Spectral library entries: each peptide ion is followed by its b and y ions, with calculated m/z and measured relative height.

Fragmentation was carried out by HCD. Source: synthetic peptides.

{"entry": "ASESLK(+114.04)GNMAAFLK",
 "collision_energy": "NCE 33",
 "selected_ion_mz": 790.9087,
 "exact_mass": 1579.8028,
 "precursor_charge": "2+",
 "peakList": [[147.1128,240,"y1"],[159.0764,90,"b2"],[260.1969,250,"y2"],[288.1190,40,"b3"],[375.1510,160,"b4"],[407.2653,190,"y3"],[478.3024,180,"y4"],[488.2351,60,"b5"],[547.2948,170,"y9(2+)"],[549.3395,130,"y5"],[603.8368,80,"y10(2+)"],[647.3528,70,"y11(2+)"],[680.3800,100,"y6"],[730.3730,90,"b6"],[794.4229,120,"y7"],[851.4444,999,"y8"],[901.4374,30,"b8"],[1093.5823,519,"y9"],[1103.5150,30,"b10"],[1174.5521,30,"b11"],[1206.6664,120,"y10"],[1293.6984,110,"y11"]]}

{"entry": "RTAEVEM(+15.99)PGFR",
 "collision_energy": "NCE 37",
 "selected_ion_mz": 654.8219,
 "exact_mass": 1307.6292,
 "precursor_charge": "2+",
 "peakList": [[175.1190,899,"y1"],[258.1561,50,"b2"],[322.1874,80,"y2"],[329.1932,60,"b3"],[343.6770,30,"b6(2+)"],[379.2088,50,"y3"],[417.1947,30,"b7(2+)"],[458.2358,360,"b4"],[476.2616,420,"y4"],[557.3042,220,"b5"],[686.3468,999,"b6"],[833.3822,150,"b7"],[851.4080,40,"y7"],[980.4506,20,"y8"],[1134.5248,20,"b10"],[1152.5354,50,"y10"]]}

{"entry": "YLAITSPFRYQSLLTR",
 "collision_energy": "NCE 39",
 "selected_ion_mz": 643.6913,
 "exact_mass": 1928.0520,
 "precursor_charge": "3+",
 "peakList": [[175.1190,420,"y1"],[276.1666,60,"y2"],[277.1547,709,"b2"],[348.1918,220,"b3"],[389.2507,40,"y3"],[502.3347,30,"y4"],[518.7985,20,"y8(2+)"],[525.2925,10,"b9(2+)"],[589.3668,80,"y5"],[592.3328,20,"y9(2+)"],[640.8591,210,"y10(2+)"],[684.3751,220,"y11(2+)"],[717.4254,100,"y6"],[734.8990,549,"y12(2+)"],[791.4410,340,"y13(2+)"],[826.9596,999,"y14(2+)"],[827.4536,969,"b14(2+)"],[880.4887,190,"y7"],[883.5016,120,"y15(2+)"],[893.4767,20,"b8"]]}

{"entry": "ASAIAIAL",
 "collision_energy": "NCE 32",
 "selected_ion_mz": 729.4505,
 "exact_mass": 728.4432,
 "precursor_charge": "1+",
 "peakList": [[159.0764,30,"b2"],[203.1390,170,"y2"],[230.1135,180,"b3"],[316.2231,30,"y3"],[343.1976,549,"b4"],[387.2602,20,"y4"],[414.2347,999,"b5"],[527.3188,170,"b6"],[598.3559,70,"b7"]]}